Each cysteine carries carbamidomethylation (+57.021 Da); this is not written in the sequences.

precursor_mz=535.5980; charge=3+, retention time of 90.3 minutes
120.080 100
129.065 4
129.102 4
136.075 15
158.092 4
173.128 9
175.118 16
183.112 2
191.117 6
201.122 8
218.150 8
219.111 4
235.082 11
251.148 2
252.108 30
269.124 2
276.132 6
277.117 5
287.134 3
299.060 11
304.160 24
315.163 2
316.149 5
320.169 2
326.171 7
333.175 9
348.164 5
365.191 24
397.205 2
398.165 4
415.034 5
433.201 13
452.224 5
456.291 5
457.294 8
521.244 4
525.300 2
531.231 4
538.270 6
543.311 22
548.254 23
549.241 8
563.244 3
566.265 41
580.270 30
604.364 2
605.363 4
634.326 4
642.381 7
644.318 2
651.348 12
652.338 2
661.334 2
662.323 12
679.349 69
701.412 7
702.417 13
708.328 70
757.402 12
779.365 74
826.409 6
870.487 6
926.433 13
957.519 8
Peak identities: immonium F = 120.08; y7 = 779.37; y6 = 708.33; b6 = 679.35; b5 = 566.27; b2 = 252.11; y4 = 580.27; y2 = 304.16; b3 = 365.19; b5-H2O = 548.25; y1 = 175.12; y3 = 433.20; y8 = 926.43; b6-NH3 = 662.32; b2-NH3 = 235.08; b5-NH3 = 549.24; FA-CO internal = 191.12; b7 = 826.41; a5 = 538.27; FAG internal = 276.13; b3-NH3 = 348.16; b4 = 452.22; FE internal = 277.12; AG internal = 129.07; y1-NH3 = 158.09; FA internal = 219.11; y2-NH3 = 287.13; y4-NH3 = 563.24; ISN internal = 315.16; b6-H2O = 661.33; HI internal = 251.15
Best match: NHISNLFAGAFEER
ID confidence: confident
PTMs: none
Elemental formula: C71H105N21O22
Theoretical neutral mass: 1603.7743 Da
Bonds covered: 11 of 13
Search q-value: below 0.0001
Order taken from the database: N1-H2, G9-A10
Likely interfering peptide: LSLDVPLDAK/2 at m/z 535.81, with b2 = 201.12; y2 = 218.15; y3 = 333.18; y5 = 543.31; y6 = 642.38; y7 = 757.40; y8 = 870.49; y9 = 957.52

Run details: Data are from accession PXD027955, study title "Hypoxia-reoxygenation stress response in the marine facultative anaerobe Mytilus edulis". The sample is from Mytilus edulis. The sample: material: digestive gland mitochondria; extract: phosphoprotein enrichment; treatment: normoxic control. The sample was digested using trypsin. The instrument in this experiment was Q Exactive.